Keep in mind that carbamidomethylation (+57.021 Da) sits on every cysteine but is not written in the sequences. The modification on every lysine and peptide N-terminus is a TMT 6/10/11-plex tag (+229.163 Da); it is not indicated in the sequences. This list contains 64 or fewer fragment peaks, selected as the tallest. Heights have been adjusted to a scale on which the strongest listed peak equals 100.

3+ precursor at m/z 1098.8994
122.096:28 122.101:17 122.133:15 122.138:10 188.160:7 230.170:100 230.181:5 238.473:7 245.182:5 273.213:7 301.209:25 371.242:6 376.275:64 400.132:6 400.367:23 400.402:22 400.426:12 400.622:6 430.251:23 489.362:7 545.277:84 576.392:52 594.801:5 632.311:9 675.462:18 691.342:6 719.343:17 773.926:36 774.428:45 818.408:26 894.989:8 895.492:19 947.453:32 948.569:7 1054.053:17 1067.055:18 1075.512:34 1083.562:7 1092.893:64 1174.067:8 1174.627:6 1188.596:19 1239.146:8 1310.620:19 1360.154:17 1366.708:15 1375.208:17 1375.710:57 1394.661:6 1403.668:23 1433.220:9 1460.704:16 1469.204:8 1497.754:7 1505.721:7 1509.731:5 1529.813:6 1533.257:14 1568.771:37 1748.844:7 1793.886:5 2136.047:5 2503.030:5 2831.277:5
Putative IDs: none found

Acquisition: Sample organism: Rattus norvegicus. enzyme=trypsin. The fragmentation method was HCD, and the measurements were made on Q Exactive.